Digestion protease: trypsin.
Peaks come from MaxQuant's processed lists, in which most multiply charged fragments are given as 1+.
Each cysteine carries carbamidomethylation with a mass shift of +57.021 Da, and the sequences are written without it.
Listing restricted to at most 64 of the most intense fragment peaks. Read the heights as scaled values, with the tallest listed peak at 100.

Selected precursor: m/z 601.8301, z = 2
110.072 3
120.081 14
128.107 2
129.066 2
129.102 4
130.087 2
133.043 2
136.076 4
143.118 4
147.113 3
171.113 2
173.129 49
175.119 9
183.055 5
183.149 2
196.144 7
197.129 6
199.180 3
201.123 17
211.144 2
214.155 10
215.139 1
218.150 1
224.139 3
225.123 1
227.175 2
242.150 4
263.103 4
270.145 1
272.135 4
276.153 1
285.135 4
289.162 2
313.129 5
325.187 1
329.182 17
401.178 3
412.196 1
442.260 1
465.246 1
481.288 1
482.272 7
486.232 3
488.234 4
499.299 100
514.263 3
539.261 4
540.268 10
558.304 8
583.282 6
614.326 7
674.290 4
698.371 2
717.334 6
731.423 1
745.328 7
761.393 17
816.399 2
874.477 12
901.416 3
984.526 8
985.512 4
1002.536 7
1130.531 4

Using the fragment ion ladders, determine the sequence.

Precursor at m/z 601.8301 and 2+, hence neutral mass 1201.646 Da.

We read the y series from the C-terminus, starting from water plus a proton (19.018):
y1 175.119: +156.101 = R
y2 289.162: +114.043 = N
y4 499.299: +210.137 = possibly L/I + P
y5 614.326: +115.027 = D
y6 761.393: +147.067 = F
y7 874.477: +113.084 = L/I
y8 1002.536: +128.059 = Q
How far from the last y ion to MH+? 200.12 = possibly L/I + S, or T + V

With a proton (1.007) as the starting point, the b ladder from the N-terminus reads:
b2 201.123: +200.116 = possibly L/I + S, or T + V
b3 329.182: +128.059 = Q

These steps get as far as <200.116>QLFD<210.137>NR, leaving the gaps open. I and L are not distinguished.

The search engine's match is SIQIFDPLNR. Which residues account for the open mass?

200.116: SI, 200.116 by calculation
210.137: PL, 210.137 by calculation
Total: 1201.646 Da calculated, 1201.646 Da from the precursor.

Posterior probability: 0.99
Annotation: 499.30 [y4] | 173.13 [a2] | 201.12 [b2] | 761.39 [y6] | 329.18 [b3] | 120.08 [F immonium] | 874.48 [y7] | 214.16 [int(IQ-28)] | 175.12 [y1] | 984.53 [y8-18] | 482.27 [y4-17] | 614.33 [y5] | 1002.54 [y8] | 263.10 [int(FD)] | 242.15 [int(IQ)] | 272.14 [y2-17] | 985.51 [y8-17] | 289.16 [y2] | 183.15 [int(PL-28)] | 211.14 [int(PL)] | 325.19 [int(PLN)] | 481.29 [y4-18]